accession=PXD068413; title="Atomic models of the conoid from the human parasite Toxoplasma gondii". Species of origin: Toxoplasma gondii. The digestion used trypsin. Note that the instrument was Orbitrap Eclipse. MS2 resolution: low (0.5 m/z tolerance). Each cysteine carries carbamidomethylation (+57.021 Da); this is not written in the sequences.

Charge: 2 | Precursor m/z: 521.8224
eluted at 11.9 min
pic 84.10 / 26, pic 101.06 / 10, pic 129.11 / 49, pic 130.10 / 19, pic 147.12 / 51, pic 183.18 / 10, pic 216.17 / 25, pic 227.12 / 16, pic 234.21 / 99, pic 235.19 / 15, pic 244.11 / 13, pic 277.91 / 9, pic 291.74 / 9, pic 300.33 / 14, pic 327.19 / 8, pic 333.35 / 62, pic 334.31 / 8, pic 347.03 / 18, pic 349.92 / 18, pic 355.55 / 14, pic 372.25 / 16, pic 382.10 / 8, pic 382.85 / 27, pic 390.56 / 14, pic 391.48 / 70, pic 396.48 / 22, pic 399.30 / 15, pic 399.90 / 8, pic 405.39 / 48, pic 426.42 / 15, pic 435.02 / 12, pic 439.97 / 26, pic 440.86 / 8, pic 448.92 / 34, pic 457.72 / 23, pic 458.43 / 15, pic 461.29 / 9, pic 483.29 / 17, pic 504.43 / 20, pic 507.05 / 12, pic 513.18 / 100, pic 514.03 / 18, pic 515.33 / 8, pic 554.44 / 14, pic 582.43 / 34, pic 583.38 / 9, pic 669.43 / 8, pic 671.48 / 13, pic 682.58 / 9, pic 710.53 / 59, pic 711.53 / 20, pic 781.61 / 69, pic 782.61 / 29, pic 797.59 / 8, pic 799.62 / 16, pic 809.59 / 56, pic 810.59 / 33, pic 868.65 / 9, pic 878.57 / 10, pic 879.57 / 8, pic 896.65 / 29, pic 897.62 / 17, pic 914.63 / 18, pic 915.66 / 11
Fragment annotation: y1 +K at 147.12, y2 +S at 234.21, y3 +V at 333.35, y4 +Q at 461.29, y6 +PI at 671.48, y7 +K at 799.62, b2 +SR at 244.11, b3 +K at 372.25, b5 +PI at 582.43, b6 +Q at 710.53, b7 +V at 809.59, b7++ at 405.39, b8 +S at 896.65, b8++ at 448.92, y1-H2O at 129.11, y6-H2O++ at 327.19, b2-NH3 at 227.12, b8-H2O at 878.57, a5 at 554.44, a8 at 868.65, a2 or y2-H2O at 216.17, p-H2O++ at 513.18, b5 isotope at 583.38, b6 isotope at 711.53, b7 isotope at 810.59, b8 isotope at 897.62
Putative peptide: SRKPIQVSK, near certain, 99%
Theoretical neutral mass: 1041.6295 Da | Precursor mass error: +0.7 ppm | Matched intensity: 56% | Backbone bonds with an ion: 6 of 8 | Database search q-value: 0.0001 | Source protein: IMC sub-compartment protein ISP3 (ISP3, A0A125YUT6) | Location: 27-35 | Order not fixed by the main ion series: S1-R2, P4-I5